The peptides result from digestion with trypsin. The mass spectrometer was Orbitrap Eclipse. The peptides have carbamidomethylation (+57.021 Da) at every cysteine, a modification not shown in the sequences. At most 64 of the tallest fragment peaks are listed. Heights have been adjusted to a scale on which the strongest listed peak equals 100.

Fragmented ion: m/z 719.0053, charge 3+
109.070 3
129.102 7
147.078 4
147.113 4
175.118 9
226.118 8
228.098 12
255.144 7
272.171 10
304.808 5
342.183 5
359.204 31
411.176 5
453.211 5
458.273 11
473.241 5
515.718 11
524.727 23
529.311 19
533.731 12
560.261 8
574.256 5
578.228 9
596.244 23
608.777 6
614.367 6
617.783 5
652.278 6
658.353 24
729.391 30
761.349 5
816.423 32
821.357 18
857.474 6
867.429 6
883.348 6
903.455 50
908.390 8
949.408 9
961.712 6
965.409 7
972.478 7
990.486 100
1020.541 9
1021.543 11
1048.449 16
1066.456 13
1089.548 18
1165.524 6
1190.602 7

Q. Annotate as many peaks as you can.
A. 990.486 (y10) | 903.455 (y9) | 816.423 (y8) | 359.204 (y3) | 729.391 (y7) | 658.353 (y6) | 596.244 (b7) | 524.727 (b12-H2O²⁺) | 529.311 (y5) | 821.357 (b9) | 1089.548 (y11) | 1048.449 (b12-H2O) | 1066.456 (b12) | 533.731 (b12²⁺) | 458.273 (y4) | 272.171 (y2) | 175.118 (y1) | 578.228 (b7-H2O) | 226.118 (internal PQ) | 908.390 (b10) | 255.144 (y2-NH3) | 1190.602 (y12) | 965.409 (b11) | 972.478 (y10-H2O) | 1165.524 (b13) | 574.256 (b13-H2O²⁺) | 617.783 (b14-H2O²⁺)

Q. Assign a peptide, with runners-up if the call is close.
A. GDAHGGTPQSGTVSSSAEAVSPR (confidence 99%)

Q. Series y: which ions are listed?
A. y1, y2, y3, y4, y5, y6, y7, y8, y9, y10, y11 and y12.

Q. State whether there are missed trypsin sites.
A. Missed sites: 0.